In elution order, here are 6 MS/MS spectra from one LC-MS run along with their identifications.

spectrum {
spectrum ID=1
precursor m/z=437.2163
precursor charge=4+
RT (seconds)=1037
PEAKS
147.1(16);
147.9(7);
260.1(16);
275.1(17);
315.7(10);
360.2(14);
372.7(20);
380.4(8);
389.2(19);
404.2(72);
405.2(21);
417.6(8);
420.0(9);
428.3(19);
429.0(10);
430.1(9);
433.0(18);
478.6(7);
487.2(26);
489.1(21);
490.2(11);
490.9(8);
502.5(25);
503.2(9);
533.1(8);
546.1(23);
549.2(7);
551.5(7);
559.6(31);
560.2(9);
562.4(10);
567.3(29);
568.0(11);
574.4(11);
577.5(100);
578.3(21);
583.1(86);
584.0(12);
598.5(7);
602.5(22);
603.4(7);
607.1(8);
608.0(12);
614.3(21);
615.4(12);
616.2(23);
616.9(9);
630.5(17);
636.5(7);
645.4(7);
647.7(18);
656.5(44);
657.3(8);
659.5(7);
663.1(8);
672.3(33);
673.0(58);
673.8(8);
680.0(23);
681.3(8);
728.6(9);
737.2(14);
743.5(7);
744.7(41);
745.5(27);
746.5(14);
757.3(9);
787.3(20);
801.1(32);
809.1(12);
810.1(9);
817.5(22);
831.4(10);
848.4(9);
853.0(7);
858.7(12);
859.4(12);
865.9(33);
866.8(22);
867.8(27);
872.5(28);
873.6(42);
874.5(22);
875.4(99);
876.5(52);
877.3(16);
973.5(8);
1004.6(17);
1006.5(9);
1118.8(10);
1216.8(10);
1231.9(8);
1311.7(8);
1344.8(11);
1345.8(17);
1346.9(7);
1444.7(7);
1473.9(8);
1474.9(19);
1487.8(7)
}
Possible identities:
1) EQEEIKTEEKPEEK - probable, 90%
Modifications: none; Error: -0.3 ppm; Explained intensity: 9%; Measured neutral mass: 1744.836 Da
Marked peaks: 147.1 y1+ | 630.5 y5+ | 380.4 y6++ | 559.6 y9++ | 616.2 y10++ | 744.7 y12++ | 809.1 y13++ | 757.3 b6+ | 433.0 prec-H2O++++

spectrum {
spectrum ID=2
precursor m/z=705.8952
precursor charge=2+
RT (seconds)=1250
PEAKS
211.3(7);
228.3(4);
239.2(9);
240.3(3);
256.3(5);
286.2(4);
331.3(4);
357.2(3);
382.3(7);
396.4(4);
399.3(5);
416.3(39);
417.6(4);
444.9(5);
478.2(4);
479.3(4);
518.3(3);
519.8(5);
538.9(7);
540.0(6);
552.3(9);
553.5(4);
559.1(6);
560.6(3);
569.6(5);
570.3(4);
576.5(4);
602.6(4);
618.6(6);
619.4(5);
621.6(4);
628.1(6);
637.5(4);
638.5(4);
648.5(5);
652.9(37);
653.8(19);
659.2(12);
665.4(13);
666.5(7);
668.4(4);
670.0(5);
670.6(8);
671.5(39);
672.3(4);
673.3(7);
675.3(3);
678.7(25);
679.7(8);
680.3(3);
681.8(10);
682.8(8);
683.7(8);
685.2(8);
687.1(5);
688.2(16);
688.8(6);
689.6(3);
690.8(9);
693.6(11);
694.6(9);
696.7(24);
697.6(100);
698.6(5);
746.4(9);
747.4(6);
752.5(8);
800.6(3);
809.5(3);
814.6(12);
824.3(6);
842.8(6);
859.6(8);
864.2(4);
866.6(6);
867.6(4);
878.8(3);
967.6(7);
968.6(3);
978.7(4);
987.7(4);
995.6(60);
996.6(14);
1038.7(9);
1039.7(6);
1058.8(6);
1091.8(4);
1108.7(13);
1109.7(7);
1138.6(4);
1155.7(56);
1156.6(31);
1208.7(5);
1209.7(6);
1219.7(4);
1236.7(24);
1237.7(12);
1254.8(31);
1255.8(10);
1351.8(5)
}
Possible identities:
1) RVPAQLSGGELQR - secure, 99%
Modifications: none; Error: +1.4 ppm; Explained intensity: 41%; Measured neutral mass: 1409.776 Da
Marked peaks: 416.3 y3+ | 746.4 y7+ | 859.6 y8+ | 1155.7 y11+ | 1254.8 y12+ | 256.3 b2+ | 552.3 b5+ | 665.4 b6+ | 752.5 b7+ | 809.5 b8+ | 866.6 b9+ | 995.6 b10+ | 1108.7 b11+ | 1236.7 b12+ | 286.2 y2-NH3+ | 399.3 y3-NH3+ | 1138.6 y11-NH3+ | 239.2 b2-NH3+ | 1219.7 b12-NH3+ | 228.3 a2+ | 1208.7 a12+ | 696.7 prec-H2O++ | 666.5 b6+ isotope | 867.6 b9+ isotope | 996.6 b10+ isotope | 1109.7 b11+ isotope | 1156.6 y11+ isotope | 1255.8 y12+ isotope

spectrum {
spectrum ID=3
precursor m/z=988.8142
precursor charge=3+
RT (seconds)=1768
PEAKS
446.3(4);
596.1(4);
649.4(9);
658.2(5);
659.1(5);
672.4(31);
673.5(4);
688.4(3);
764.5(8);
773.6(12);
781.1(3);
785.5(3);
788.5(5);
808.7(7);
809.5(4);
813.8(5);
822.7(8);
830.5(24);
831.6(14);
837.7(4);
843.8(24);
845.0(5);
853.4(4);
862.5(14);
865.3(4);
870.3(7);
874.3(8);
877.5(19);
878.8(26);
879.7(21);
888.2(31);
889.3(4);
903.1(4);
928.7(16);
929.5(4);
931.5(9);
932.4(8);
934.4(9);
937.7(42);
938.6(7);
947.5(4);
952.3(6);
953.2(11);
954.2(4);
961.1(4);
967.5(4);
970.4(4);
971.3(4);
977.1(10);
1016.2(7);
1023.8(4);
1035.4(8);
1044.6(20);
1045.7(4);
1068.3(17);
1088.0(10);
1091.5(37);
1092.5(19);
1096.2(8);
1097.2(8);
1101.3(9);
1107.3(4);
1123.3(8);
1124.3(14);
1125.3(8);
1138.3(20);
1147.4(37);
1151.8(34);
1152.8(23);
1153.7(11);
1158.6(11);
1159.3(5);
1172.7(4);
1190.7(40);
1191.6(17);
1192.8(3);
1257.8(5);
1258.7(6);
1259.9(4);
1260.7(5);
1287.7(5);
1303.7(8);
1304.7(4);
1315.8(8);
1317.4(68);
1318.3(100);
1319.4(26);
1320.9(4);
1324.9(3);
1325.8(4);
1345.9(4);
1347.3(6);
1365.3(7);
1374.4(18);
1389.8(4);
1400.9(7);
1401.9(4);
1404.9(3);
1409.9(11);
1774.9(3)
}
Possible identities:
1) VADHIIDLGPEGGDGGGTIVC[+57.0215]TGTPEEVAK - secure, 99%
Modifications: carbamidomethylation on C21; Error: +0.9 ppm; Explained intensity: 43%; Protein match: UvrABC system protein A (uvrA, A0A6N3D3I6); Measured neutral mass: 2963.421 Da
Marked peaks: 446.3 y4+ | 672.4 y6+ | 773.6 y7+ | 830.5 y8+ | 931.5 y9+ | 1091.5 y10+ | 1190.7 y11+ | 1303.7 y12+ | 788.5 y16++ | 903.1 y19++ | 967.5 y20++ | 1016.2 y21++ | 1044.6 y22++ | 1101.3 y23++ | 1158.6 y24++ | 649.4 b6+ | 764.5 b7+ | 877.5 b8+ | 1389.8 b14+ | 781.1 b17++ | 1774.9 b19+ | 888.2 b19++ | 937.7 b20++ | 1068.3 b22++ | 1147.4 b24++ | 1324.9 b27++ | 1374.4 b28++ | 1409.9 b29++ | 1172.7 y11-H2O+ | 928.7 b20-H2O++ | 1138.3 b24-H2O++ | 673.5 y6+ isotope | 1092.5 y10+ isotope | 1191.6 y11+ isotope | 1304.7 y12+ isotope

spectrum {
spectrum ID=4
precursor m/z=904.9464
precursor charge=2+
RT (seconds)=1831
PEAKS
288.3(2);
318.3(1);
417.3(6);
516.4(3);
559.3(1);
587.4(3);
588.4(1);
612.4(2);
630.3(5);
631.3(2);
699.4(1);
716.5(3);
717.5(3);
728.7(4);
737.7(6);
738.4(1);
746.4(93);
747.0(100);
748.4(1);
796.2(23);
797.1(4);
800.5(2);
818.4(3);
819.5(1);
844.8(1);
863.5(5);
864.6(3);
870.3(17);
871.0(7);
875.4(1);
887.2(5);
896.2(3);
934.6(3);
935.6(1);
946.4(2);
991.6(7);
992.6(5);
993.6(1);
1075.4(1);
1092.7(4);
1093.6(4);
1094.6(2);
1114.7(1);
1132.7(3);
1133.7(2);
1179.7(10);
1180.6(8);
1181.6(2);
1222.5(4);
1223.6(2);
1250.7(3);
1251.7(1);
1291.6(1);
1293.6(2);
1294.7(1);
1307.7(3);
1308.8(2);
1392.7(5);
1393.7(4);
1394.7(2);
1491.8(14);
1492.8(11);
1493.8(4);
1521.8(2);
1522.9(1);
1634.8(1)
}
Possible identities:
1) SMVPSGASTGAFEAVELR - secure, 99%
Modifications: none; Error: +0.4 ppm; Explained intensity: 60%; Protein match: Enolase (eno, A0ABT5UN85); Measured neutral mass: 1807.878 Da
Marked peaks: 288.3 y2+ | 417.3 y3+ | 516.4 y4+ | 587.4 y5+ | 716.5 y6+ | 863.5 y7+ | 934.6 y8+ | 991.6 y9+ | 1092.7 y10+ | 1179.7 y11+ | 1250.7 y12+ | 1307.7 y13+ | 1491.8 y15+ | 746.4 y15++ | 796.2 y16++ | 559.3 b6+ | 630.3 b7+ | 818.4 b9+ | 946.4 b11+ | 1093.6 b12+ | 1222.5 b13+ | 1293.6 b14+ | 1392.7 b15+ | 1521.8 b16+ | 1634.8 b17+ | 612.4 b7-H2O+ | 896.2 prec-H2O++ | 588.4 y5+ isotope | 631.3 b7+ isotope | 819.5 b9+ isotope | 864.6 y7+ isotope | 935.6 y8+ isotope | 992.6 y9+ isotope | 1094.6 b12+ isotope | 1180.6 y11+ isotope | 1223.6 b13+ isotope | 1251.7 y12+ isotope | 1294.7 b14+ isotope | 1308.8 y13+ isotope | 1393.7 b15+ isotope | 1492.8 y15+ isotope | 1522.9 b16+ isotope

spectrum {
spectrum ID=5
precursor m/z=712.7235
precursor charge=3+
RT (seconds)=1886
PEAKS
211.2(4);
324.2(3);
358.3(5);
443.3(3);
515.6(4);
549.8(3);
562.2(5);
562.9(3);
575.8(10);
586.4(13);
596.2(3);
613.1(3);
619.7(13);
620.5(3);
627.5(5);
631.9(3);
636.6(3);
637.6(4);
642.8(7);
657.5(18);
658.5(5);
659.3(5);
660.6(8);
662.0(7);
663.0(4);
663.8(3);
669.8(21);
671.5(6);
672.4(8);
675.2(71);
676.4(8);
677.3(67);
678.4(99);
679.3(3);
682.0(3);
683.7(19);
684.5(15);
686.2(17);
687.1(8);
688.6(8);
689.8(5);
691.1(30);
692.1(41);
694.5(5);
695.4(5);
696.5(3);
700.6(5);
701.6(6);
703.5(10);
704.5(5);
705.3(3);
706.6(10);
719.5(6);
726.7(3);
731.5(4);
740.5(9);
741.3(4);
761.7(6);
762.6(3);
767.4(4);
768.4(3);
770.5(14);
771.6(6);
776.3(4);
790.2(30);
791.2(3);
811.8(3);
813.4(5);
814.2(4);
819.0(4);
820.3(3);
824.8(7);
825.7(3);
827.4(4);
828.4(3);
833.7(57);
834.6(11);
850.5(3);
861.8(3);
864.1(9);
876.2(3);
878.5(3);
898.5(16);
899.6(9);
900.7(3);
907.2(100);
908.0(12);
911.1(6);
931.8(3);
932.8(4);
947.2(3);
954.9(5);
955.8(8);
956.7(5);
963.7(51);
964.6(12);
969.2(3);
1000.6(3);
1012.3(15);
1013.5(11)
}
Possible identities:
1) LPIFSGNGLSHNELAAQIVR - secure, 99%
Modifications: none; Error: -0.0 ppm; Explained intensity: 33%; Protein match: V-type ATP synthase beta chain (atpB, A0AAC9QXH6); Measured neutral mass: 2135.149 Da
Marked peaks: 586.4 y5+ | 657.5 y6+ | 770.5 y7+ | 575.8 y10++ | 790.2 y15++ | 833.7 y16++ | 907.2 y17++ | 963.7 y18++ | 1012.3 y19++ | 211.2 b2+ | 324.2 b3+ | 683.7 b13++ | 740.5 b14++ | 619.7 y11++ or b12++ | 658.5 y6+ isotope | 771.6 y7+ isotope

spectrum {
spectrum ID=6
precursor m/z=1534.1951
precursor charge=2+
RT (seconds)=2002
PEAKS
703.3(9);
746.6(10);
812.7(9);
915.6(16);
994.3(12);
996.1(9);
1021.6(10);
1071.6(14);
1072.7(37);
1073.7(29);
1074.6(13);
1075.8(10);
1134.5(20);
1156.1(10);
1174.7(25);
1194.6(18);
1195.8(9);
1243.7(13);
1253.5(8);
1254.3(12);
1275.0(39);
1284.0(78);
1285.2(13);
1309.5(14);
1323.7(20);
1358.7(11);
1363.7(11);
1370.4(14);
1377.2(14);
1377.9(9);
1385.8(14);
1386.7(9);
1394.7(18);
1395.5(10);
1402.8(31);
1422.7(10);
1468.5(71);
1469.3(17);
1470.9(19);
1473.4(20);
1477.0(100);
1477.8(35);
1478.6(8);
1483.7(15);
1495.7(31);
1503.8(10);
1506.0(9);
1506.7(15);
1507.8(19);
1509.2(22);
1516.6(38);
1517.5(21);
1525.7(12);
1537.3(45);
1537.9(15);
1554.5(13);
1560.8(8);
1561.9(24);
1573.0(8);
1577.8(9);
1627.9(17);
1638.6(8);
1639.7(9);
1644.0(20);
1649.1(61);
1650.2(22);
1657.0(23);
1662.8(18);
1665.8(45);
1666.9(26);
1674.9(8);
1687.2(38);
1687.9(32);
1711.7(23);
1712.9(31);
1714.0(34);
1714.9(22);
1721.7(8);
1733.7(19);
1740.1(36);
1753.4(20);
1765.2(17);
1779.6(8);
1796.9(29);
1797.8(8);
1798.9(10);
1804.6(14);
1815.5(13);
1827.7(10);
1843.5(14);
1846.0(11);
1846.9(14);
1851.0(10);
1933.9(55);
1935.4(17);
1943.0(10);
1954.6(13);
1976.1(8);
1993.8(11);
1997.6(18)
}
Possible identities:
1) DGLTDAFNHYHMGITAENVAEQYDVTR - probable, 90%
Modifications: none; Error: -0.7 ppm; Explained intensity: 27%; Protein match: Acetyl-CoA acetyltransferase (B2M23_01195, A0AAC9QRC8); Measured neutral mass: 3066.376 Da
Marked peaks: 1194.6 y10+ | 1323.7 y11+ | 1394.7 y12+ | 1495.7 y13+ | 1665.8 y15+ | 1796.9 y16+ | 1933.9 y17+ | 1174.7 y20++ | 1284.0 y22++ | 1477.0 y26++ | 1134.5 b10+ | 1402.8 b12+ | 1253.5 b11-H2O+ | 1243.7 a11+ | 1195.8 y10+ isotope | 1395.5 y12+ isotope | 1666.9 y15+ isotope | 1797.8 y16+ isotope

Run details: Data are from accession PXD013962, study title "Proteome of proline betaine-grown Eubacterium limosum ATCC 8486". Sample species: Eubacterium limosum. The study asks which enzymes let the human gut acetogen Eubacterium limosum demethylate proline betaine to N-methyl proline. Cells grown on defined medium with proline betaine were profiled by proteomics, and the proteomes were compared with lactate-grown cells to find the proline betaine:tetrahydrofolate methyltransferase system. Recorded for this sample: strain: ATCC 8486; material: cells; medium: defined medium with 50 mM proline betaine; treatment: growth substrate proline betaine. Proteolysis was carried out with trypsin. The instrument was Orbitrap Fusion. Low-resolution MS/MS; allow 0.5 m/z on fragment masses.